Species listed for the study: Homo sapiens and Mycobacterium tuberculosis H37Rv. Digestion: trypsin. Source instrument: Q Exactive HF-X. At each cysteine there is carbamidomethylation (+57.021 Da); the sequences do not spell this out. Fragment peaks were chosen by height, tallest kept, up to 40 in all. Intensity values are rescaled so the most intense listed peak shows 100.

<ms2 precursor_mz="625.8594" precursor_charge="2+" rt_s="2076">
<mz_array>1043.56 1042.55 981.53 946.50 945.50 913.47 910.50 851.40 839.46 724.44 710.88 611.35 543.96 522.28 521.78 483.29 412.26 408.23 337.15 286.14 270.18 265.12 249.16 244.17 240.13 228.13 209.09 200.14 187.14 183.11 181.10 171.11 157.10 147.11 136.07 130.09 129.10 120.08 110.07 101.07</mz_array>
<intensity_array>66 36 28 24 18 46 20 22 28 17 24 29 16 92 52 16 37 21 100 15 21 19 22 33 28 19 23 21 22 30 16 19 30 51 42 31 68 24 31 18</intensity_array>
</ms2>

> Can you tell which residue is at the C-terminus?
Residue: lysine (K).

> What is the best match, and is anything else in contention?
IGVAADIGAAPAPK
P(correct): 99%

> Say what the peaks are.
y1-H2O: 129.10
y1-NH3: 130.09
y1: 147.11
b2: 171.11
internal GVA: 228.13
internal AAP: 240.13
y2: 244.17
b3: 270.18
internal DIG: 286.14
b5: 412.26
y5: 483.29
y7: 611.35
y8: 724.44
b10: 839.46
y10: 910.50
y11: 981.53

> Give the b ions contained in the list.
b2, b3, b5 and b10.

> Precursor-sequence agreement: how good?
With a calculated m/z of 625.8588, the error comes to +1.0 ppm.

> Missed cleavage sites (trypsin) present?
None present.